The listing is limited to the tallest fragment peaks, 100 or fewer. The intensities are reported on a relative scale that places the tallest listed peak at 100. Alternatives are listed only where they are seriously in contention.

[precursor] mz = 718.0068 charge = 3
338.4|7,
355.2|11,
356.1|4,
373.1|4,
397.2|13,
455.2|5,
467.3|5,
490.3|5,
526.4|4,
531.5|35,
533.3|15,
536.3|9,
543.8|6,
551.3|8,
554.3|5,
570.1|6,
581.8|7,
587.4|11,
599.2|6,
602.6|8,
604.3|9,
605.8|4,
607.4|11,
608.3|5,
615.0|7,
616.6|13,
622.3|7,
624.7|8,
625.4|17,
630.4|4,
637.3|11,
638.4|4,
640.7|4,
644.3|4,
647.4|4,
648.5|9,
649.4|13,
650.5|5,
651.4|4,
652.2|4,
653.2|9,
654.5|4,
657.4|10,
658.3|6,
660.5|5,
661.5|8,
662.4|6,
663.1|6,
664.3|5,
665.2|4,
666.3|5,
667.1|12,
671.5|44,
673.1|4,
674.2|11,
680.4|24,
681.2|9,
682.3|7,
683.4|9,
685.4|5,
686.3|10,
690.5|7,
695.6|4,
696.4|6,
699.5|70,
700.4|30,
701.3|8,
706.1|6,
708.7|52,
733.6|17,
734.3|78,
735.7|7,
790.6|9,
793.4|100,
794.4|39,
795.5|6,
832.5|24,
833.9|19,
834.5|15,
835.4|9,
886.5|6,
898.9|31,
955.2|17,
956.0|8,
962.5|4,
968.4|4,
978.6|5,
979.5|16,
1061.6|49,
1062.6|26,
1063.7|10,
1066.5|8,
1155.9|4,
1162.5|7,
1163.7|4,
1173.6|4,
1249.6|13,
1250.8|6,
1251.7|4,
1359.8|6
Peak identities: {"397.2": "y_7++", "543.8": "b_10++", "587.4": "b_11++", "625.4": "y_5+", "661.5": "y_17+++", "696.4": "y_6+", "793.4": "y_7+", "979.5": "y_8+", "1066.5": "y_9+", "1173.6": "b_11+", "1359.8": "b_12+"}
Candidates:
- LGHNSTIAYESWPAYDEAK: fairly high
Elemental formula: C97H138N24O32 | Calculated mass: 2150.9909 Da | Explained intensity: 15% | Bonds covered: 6 of 18 | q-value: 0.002 | Source protein: Leucine--tRNA ligase (leuS, A0A7W0BWU9) | Location: 721-739 | Precursor neutral mass: 2150.999 Da | Order not shown by the fragments: L1-G2, H3-E10, Y15-K19

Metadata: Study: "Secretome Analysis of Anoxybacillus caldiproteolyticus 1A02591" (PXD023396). The analysed material came from Thermaerobacillus caldiproteolyticus. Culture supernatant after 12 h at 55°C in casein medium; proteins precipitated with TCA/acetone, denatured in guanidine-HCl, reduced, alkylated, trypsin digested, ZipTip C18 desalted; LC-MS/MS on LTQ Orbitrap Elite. Sample conditions: strain: 1A02591; material: culture supernatant (secretome); medium: casein medium (0.3% casein, 0.2% yeast extract, artificial seawater, pH 7.5); time: 12 h growth at 55°C; extract: TCA/acetone precipitated proteins, trypsin digest; genome: JAEILW000000000. The proteins had been digested by trypsin. Recorded with CID fragmentation (instrument: LTQ Orbitrap Elite). Expect fragment mass errors of up to 0.5 m/z.